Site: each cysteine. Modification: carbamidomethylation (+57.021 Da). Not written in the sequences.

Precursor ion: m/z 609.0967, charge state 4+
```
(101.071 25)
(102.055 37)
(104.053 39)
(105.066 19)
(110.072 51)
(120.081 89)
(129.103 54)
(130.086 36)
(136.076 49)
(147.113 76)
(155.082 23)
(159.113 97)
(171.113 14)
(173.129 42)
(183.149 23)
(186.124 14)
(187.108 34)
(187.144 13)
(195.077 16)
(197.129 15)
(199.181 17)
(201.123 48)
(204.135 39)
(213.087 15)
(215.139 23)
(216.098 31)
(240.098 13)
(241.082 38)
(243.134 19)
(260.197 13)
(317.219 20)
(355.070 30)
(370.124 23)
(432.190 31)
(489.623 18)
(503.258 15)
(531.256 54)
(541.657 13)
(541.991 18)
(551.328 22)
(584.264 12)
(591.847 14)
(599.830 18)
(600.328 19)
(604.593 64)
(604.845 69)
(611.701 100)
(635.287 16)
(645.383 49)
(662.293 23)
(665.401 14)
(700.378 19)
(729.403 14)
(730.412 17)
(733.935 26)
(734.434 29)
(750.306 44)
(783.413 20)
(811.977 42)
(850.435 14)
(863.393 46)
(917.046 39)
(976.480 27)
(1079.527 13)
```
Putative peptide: QEELTPLGVHLARLPVEPHIGK - highly likely, 90%
Modifications: none
Elemental formula: C110H181N31O31
Precursor error: +1.5 ppm
Explained intensity: 59%
Bonds covered: 9 of 21
Organism: Homo sapiens
Observed mass: 2432.358 Da
Residues whose order the peaks leave open: Q1-L4, P6-L7, G8-V9, L11-E17, P18-H19
Identified fragments:
101.071  a_1
102.055  immonium E
110.072  immonium H
129.103  y_1-H2O
130.086  y_1-NH3
147.113  y_1
159.113  y_3++
171.113  int LG
186.124  y_2-H2O
187.108  y_2-NH3
187.144  int LT-CO
197.129  int PV
204.135  y_2
215.139  int LT
240.098  b_2-H2O
241.082  b_2-NH3
243.134  int EL
317.219  y_3
370.124  b_3-NH3
489.623  y_13+++
541.657  y_15+++
541.991  y_15+++ isotope
551.328  y_5
584.264  b_5-NH3
600.328  b_11-H2O++
604.593  prec-H2O++++
604.845  prec-NH3++++
611.701  y_17+++
645.383  y_18+++
665.401  y_12++
733.935  y_13++
734.434  y_13++ isotope
811.977  y_15++
850.435  b_8-H2O
917.046  y_17++

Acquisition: Sampled organism(s): Homo sapiens. Experimental condition: method: Q Exactive, LC-MS/MS. Proteins were digested with trypsin. Fragmentation technique: HCD.